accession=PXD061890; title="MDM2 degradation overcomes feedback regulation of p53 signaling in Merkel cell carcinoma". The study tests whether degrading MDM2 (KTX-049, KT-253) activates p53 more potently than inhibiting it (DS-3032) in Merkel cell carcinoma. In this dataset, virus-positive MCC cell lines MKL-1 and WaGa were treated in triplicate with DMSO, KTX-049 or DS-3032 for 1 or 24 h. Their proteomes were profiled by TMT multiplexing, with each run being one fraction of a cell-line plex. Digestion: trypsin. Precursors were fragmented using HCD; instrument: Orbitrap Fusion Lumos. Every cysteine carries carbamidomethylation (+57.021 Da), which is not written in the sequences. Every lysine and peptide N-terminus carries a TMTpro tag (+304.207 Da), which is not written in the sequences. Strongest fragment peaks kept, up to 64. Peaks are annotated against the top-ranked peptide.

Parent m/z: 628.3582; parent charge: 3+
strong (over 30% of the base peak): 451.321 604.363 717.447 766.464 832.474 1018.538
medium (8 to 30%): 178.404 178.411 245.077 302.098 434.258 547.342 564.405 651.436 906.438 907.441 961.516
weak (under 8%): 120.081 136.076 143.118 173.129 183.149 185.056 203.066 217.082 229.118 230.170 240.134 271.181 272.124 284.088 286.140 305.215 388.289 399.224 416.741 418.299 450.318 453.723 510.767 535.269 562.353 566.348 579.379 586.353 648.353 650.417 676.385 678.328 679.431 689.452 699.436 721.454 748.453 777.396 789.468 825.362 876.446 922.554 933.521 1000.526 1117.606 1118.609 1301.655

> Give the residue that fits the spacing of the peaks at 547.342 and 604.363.
Taking the difference yields 57.021, in agreement with glycine (G), residue mass 57.021.

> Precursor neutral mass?
It comes to 1882.053 Da, via (m/z − 1.00728) × 3.

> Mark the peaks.
y1 (451.321) | y2 (564.405) | y3 (651.436) | y4 (766.464) | y6 (922.554) | b1 (434.258) | b2 (547.342) | b3 (604.363) | b4 (717.447) | b5 (832.474) | b6 (961.516) | b7 (1018.538) | b8 (1117.606) | y4-H2O (748.453) | b3-H2O (586.353) | b4-H2O (699.436) | b7-H2O (1000.526) | b10-H2O (1301.655) | a4 (689.452) | a6 (933.521) | internal-DS-H2O (185.056) | internal-DS (203.066) | internal-DE-CO (217.082) | internal-LD (229.118) | internal-DE (245.077) | internal-GVD (272.124) | internal-DEG-H2O (284.088) | internal-GLD (286.140) | internal-DEG (302.098) | internal-LGLD (399.224) | whole tag (305.215) | b8+i (1118.609)

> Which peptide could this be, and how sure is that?
ELGLDEGVDSLK
ID confidence: very high
Runners-up: none

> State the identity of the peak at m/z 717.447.
Ion: b4. m/z: 717.447. Corresponds to the first 4 residues (ELGL), charge 1+.